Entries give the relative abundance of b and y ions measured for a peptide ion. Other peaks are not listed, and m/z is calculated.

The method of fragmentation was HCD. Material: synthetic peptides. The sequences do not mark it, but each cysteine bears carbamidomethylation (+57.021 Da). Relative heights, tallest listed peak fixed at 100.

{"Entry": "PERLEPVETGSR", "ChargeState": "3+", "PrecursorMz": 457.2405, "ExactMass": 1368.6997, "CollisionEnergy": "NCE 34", "mz_values": [175.1190, 192.1055, 210.6137, 227.1026, 248.6475, 262.1510, 313.1689, 319.1725, 361.6952, 373.1956, 383.2037, 411.2294, 420.2201, 475.7507, 496.2878, 526.2745, 549.2627, 572.3094, 625.3304, 636.8307, 648.3311, 722.3832, 745.3839, 821.4516, 950.4942], "intensity_values": [6, 1, 2, 3, 3, 3, 26, 18, 100, 6, 6, 3, 42, 2, 6, 1, 61, 2, 47, 7, 10, 5, 7, 7, 2], "assignment": ["y1", "b3++", "y4++", "b2", "b4++", "y2", "b5++", "y3", "b6++", "y7++", "b3", "b7++", "y4", "b8++", "b4", "b9++", "y5", "y10++", "b5", "y11++", "y6", "b6", "y7", "b7", "b8"]}

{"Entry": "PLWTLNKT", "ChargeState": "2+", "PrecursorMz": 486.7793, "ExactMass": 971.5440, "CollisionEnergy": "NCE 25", "mz_values": [120.0655, 211.1441, 248.1605, 362.2034, 381.7109, 397.2234, 427.2502, 438.2529, 475.2875, 498.2711, 576.3351, 611.3552, 725.3981, 762.4145, 853.4930, 875.4985], "intensity_values": [10, 81, 11, 12, 4, 19, 6, 2, 12, 15, 30, 8, 8, 100, 5, 21], "assignment": ["y1", "b2", "y2", "y3", "y6++", "b3", "b7++", "y7++", "y4", "b4", "y5", "b5", "b6", "y6", "b7", "y7"]}

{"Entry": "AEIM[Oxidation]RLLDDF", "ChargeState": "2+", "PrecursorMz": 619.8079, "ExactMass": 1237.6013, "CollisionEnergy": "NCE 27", "mz_values": [166.0863, 201.0870, 281.1132, 309.1574, 314.1711, 365.6995, 396.1401, 422.2415, 461.2065, 463.2260, 479.7549, 509.2242, 519.7681, 537.2684, 584.2894, 617.3076, 622.3083, 730.3916, 778.4094, 843.4757, 925.4448, 958.5026, 1038.5288, 1073.5295, 1167.5714], "intensity_values": [89, 86, 78, 3, 18, 14, 29, 11, 8, 2, 16, 14, 58, 40, 2, 23, 4, 51, 31, 100, 54, 58, 60, 49, 3], "assignment": ["y1", "b2", "y2", "b5++", "b3", "b6++", "y3", "b7++", "b4", "y7++", "b8++", "y4", "y8++", "b9++", "y9++", "b5", "y5", "b6", "y6", "b7", "y7", "b8", "y8", "b9", "y9"]}

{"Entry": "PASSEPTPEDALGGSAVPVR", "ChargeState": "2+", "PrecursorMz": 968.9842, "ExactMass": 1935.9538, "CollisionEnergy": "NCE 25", "mz_values": [169.0972, 175.1190, 256.1292, 343.1612, 371.2401, 470.3085, 472.2038, 541.3456, 569.2566, 628.3777, 634.3357, 670.3043, 684.8595, 685.3992, 733.3859, 742.4206, 797.9072, 841.4232, 855.5047, 884.9392, 896.3996, 920.4578, 926.5418, 1011.4266, 1041.5687, 1082.4636, 1170.6113, 1195.5477, 1252.5692, 1267.6641, 1309.5907, 1368.7118, 1396.6227, 1465.7645, 1467.6598, 1566.7281, 1594.8071, 1681.8391, 1762.8494, 1768.8712], "intensity_values": [5, 4, 10, 5, 37, 4, 52, 2, 3, 2, 7, 16, 1, 4, 22, 13, 4, 1, 5, 8, 2, 3, 12, 8, 6, 2, 1, 6, 1, 43, 1, 5, 1, 100, 2, 16, 4, 3, 2, 3], "assignment": ["b2", "y1", "b3", "b4", "y3", "y4", "b5", "y5", "b6", "y6", "y13++", "b7", "y14++", "y7", "y15++", "y8", "y16++", "y17++", "y9", "y18++", "b9", "y19++", "y10", "b10", "y11", "b11", "y12", "b12", "b13", "y13", "b14", "y14", "b15", "y15", "b16", "b17", "y16", "y17", "b19", "y18"]}

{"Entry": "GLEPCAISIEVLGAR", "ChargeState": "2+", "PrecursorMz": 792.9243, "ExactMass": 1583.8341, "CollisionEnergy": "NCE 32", "mz_values": [171.1128, 175.1190, 246.1561, 300.1554, 303.1775, 397.2082, 416.2616, 515.3300, 557.2388, 594.8239, 628.2759, 643.3503, 644.3726, 707.8716, 741.3600, 757.4567, 828.3920, 844.4887, 957.5728, 1028.6099, 1070.5187, 1188.6405, 1285.6932, 1414.7358], "intensity_values": [31, 5, 2, 4, 13, 1, 10, 14, 1, 3, 5, 81, 27, 1, 3, 19, 1, 100, 44, 43, 1, 19, 54, 1], "assignment": ["b2", "y1", "y2", "b3", "y3", "b4", "y4", "y5", "b5", "y11++", "b6", "y12++", "y6", "y13++", "b7", "y7", "b8", "y8", "y9", "y10", "b10", "y11", "y12", "y13"]}

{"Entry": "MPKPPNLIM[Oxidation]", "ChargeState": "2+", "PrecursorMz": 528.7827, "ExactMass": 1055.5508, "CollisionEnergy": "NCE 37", "mz_values": [166.0532, 229.1005, 279.1373, 333.1756, 357.1955, 389.7177, 392.2214, 454.2483, 463.2624, 603.3171, 665.3439, 700.3698, 778.4280, 828.4648, 891.5121, 925.5176], "intensity_values": [100, 4, 21, 6, 9, 5, 1, 3, 4, 4, 19, 44, 32, 7, 7, 10], "assignment": ["y1", "b2", "y2", "b6++", "b3", "b7++", "y3", "b4", "y8++", "y5", "b6", "y6", "b7", "y7", "b8", "y8"]}

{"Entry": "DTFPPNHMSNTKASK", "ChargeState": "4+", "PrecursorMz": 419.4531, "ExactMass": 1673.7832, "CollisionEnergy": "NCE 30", "mz_values": [147.1128, 217.0819, 234.1448, 305.1819, 405.5364, 433.7237, 437.8873, 502.2531, 559.2746, 607.8010, 648.3675, 656.3273, 735.3995, 866.4400, 1003.4990], "intensity_values": [46, 31, 16, 20, 16, 12, 100, 22, 11, 58, 5, 20, 30, 14, 5], "assignment": ["y1", "b2", "y2", "y3", "y11+++", "y8++", "y12+++", "y9++", "y10++", "y11++", "y6", "y12++", "y7", "y8", "y9"]}

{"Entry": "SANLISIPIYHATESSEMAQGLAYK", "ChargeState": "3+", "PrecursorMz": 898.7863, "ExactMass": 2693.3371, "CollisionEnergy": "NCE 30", "mz_values": [147.1128, 159.0764, 273.1194, 310.1761, 381.2133, 386.2034, 750.4145, 811.8776, 881.4550, 893.4092, 998.4777, 1055.0197, 1098.5358, 1155.0778, 1184.5616, 1414.6519, 1485.6890], "intensity_values": [4, 9, 37, 7, 6, 34, 8, 23, 6, 6, 100, 21, 49, 34, 7, 9, 10], "assignment": ["y1", "b2", "b3", "y2", "y3", "b4", "y7", "y15++", "y8", "y16++", "y18++", "y19++", "y20++", "y21++", "y11", "y13", "y14"]}

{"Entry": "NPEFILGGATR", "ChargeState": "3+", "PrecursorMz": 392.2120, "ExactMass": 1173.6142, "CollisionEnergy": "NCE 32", "mz_values": [175.1190, 212.1030, 276.1666, 341.1456, 347.2037, 404.2252, 461.2467, 488.2140, 574.3307, 601.2980], "intensity_values": [46, 42, 5, 35, 11, 20, 100, 43, 9, 16], "assignment": ["y1", "b2", "y2", "b3", "y3", "y4", "y5", "b4", "y6", "b5"]}

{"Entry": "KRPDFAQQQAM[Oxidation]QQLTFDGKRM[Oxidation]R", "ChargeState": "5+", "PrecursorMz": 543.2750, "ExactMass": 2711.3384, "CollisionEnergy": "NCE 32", "mz_values": [175.1190, 249.1452, 285.2033, 322.6794, 324.5068, 332.1896, 358.1979, 367.1930, 389.7031, 390.8720, 422.2272, 423.2240, 439.8838, 463.2373, 478.2555, 482.5700, 486.2565, 497.2831, 513.7611, 550.2858, 570.3032, 585.8044, 634.3324, 644.3515, 659.3221, 698.3617, 715.3886, 723.3513, 843.4471], "intensity_values": [56, 4, 7, 4, 9, 46, 16, 13, 5, 9, 35, 7, 9, 15, 13, 8, 49, 8, 84, 41, 100, 56, 36, 14, 35, 33, 14, 12, 13], "assignment": ["y1", "b4++", "b2", "b5++", "b8+++", "y5++", "b6++", "b9+++", "y6++", "b10+++", "b7++", "y10+++", "b11+++", "y7++", "y3", "b12+++", "b8++", "b4", "y8++", "b9++", "y9++", "b10++", "y10++", "b5", "b11++", "y11++", "b6", "b12++", "b7"]}

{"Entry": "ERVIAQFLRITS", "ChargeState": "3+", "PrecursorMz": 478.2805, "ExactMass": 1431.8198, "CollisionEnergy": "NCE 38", "mz_values": [106.0499, 143.5791, 193.1133, 207.0975, 249.6554, 285.1739, 286.1510, 320.1816, 349.2032, 368.7213, 385.2194, 476.2827, 498.3035, 557.3300, 569.3406, 589.3668, 613.8720, 664.3959, 697.3992, 736.4352, 844.4676, 864.4938, 935.5309, 957.5516], "intensity_values": [27, 1, 1, 13, 2, 5, 41, 1, 1, 1, 68, 45, 95, 50, 97, 97, 4, 2, 53, 100, 9, 13, 3, 4], "assignment": ["y1", "b2++", "b3++", "y2", "b4++", "b5++", "b2", "y3", "b6++", "y6++", "b3", "y4", "b4", "b9++", "b5", "y5", "b10++", "b11++", "b6", "y6", "b7", "y7", "y8", "b8"]}

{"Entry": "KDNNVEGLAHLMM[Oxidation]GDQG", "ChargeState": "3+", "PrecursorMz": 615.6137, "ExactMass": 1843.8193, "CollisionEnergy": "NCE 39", "mz_values": [204.0979, 244.1292, 286.1454, 358.1721, 472.2150, 539.7675, 571.2834, 596.3094, 661.8297, 700.3260, 735.3474, 757.3475, 870.4316, 941.4687, 1078.5276, 1191.6117], "intensity_values": [13, 12, 9, 11, 29, 100, 24, 36, 11, 5, 5, 15, 11, 58, 8, 4], "assignment": ["y2", "b2", "b5++", "b3", "b4", "b10++", "b5", "b11++", "b12++", "b6", "b13++", "b7", "b8", "b9", "b10", "b11"]}

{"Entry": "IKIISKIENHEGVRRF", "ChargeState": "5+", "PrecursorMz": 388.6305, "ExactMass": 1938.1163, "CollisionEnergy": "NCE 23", "mz_values": [166.0863, 242.1863, 300.8315, 317.6928, 338.8458, 342.2444, 355.2704, 381.8600, 382.2141, 392.9082, 419.5547, 435.9224, 450.7436, 462.2530, 491.2637, 507.7650, 520.3292, 528.9584, 555.3865, 566.6530, 572.2863, 628.8284, 692.8759, 736.3918], "intensity_values": [12, 14, 15, 23, 18, 3, 9, 3, 38, 6, 39, 3, 12, 28, 100, 19, 5, 96, 3, 43, 40, 36, 6, 22], "assignment": ["y1", "b2", "y7+++", "y5++", "y8+++", "b6++", "b3", "y9+++", "y6++", "b10+++", "y10+++", "b11+++", "y7++", "y11+++", "y12+++", "y8++", "b9++", "y13+++", "b5", "y14+++", "y9++", "y10++", "y11++", "y12++"]}